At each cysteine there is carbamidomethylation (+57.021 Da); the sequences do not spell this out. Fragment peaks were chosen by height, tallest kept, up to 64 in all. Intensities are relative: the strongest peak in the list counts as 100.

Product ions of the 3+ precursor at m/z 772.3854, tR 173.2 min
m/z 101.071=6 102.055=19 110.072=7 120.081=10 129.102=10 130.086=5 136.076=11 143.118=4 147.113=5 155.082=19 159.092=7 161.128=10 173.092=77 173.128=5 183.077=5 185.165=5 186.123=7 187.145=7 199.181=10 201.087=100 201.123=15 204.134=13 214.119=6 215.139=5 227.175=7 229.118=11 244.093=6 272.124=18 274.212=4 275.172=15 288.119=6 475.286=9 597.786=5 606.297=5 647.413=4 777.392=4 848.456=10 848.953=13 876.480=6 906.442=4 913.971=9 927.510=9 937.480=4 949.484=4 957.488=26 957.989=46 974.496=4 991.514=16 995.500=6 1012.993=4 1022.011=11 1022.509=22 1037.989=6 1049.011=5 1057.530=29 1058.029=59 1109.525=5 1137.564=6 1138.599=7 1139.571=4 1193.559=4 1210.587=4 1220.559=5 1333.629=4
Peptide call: AEAEAWYQTKYEELQVTAGK (prob. 0.90)
Molecular formula: C104H155N25O35
Precursor mass error: +9.8 ppm
Explained intensity: 62%
Protein: Keratin, type II cytoskeletal 79 (KRT79, Q5XKE5)
Residues: 331-350
Neutral mass: 2314.134 Da
Peak assignments:
mz,ion
147.113,y1
204.134,y2
275.172,y3
475.286,y5
1137.564,y10
957.989,y16^2+
1022.509,y17^2+
1058.029,y18^2+
201.087,b2
272.124,b3
129.102,y1-H2O
130.086,y1-NH3
186.123,y2-H2O
957.488,y9-NH3
1049.011,y18-H2O^2+
183.077,b2-H2O
173.092,a2
173.128,int. VT-CO
201.123,int. VT
101.071,imm(Q)
102.055,imm(E)
136.076,imm(Y)
159.092,imm(W)

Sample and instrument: The sample was taken from Homo sapiens. The protease used was trypsin. Ion dissociation was performed by HCD.